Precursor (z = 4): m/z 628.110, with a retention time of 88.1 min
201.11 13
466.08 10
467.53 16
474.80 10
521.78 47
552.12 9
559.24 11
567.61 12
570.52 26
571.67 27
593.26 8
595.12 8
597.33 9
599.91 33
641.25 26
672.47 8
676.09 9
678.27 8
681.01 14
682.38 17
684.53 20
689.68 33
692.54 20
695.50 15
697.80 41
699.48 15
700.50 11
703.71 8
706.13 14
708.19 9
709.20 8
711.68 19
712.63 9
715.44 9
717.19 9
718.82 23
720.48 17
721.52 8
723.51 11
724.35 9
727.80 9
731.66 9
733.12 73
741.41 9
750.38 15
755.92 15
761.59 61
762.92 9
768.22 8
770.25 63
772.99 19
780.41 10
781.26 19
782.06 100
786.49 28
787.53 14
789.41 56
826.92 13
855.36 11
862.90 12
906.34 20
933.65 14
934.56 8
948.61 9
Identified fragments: 699.48 (y6); 786.49 (y7 +S); 933.65 (y8 +F); 697.80 (y12^2); 733.12 (y13^2 +A); 521.78 (y14^3 +P); 855.36 (y15^2 +F); 761.59 (y20^3); 948.61 (b8); 474.80 (b8^2); 789.41 (b14^2); 906.34 (b16^2 +FS); 201.11 (a2); 570.52 (y5 or y15^3); 682.38 (b6-H2O or y6-NH3); 787.53 (y7 iso1); 934.56 (y8 iso1)
Putative IDs:
1. DLSKKKTFPALFSLFSEGRLPK (high)
Elemental formula: C118H189N29O31
Calculated mass: 2508.4104 Da
Matched intensity: 38%
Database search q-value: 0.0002
Organism: Schizosaccharomyces pombe

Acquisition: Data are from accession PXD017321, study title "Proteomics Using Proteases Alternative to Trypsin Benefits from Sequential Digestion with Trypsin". Sample from Schizosaccharomyces pombe OY26. The sample: strain: oy26; material: whole cell lysate; extract: in-gel digest with AspN. Protease: Asp-N. Setup: LTQ Orbitrap Elite, CID. Expect fragment mass errors of up to 0.5 m/z.